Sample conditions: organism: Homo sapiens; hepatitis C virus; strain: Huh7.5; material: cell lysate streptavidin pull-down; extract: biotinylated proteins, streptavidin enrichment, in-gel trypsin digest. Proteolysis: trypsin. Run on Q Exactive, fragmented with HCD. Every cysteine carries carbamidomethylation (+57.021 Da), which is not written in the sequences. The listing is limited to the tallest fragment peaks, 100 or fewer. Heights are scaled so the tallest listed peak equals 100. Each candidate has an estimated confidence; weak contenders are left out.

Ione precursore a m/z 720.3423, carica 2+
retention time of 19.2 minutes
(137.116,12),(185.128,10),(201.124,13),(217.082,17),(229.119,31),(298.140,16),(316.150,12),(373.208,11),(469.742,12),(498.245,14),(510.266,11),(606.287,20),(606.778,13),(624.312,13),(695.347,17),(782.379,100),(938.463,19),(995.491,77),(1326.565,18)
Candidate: IDSEGGVSANHTSR[+10.0083]
P(correct): 99%
Other contenders: -
PTMs: a heavy SILAC label on R14
Formula: C50[13C]6H92N16[15N]4O24
Share of listed intensity explained: 90%
Backbone bonds with an ion: 10 of 13
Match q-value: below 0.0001
Protein match: Peroxisomal multifunctional enzyme type 2 (HSD17B4, P51659)
Location: 302-315
Residues whose order the peaks leave open: I1-D2, G6-V7, T12-S13
Interpreted peaks: 185.128 y1, 201.124 a2, 217.082 internal-SE, 229.119 b2, 298.140 b3-H2O, 316.150 b3, 373.208 y3, 469.742 y9^2, 498.245 y10^2, 510.266 y4, 606.287 y12^2, 624.312 y5, 695.347 y6, 782.379 y7, 938.463 y9, 995.491 y10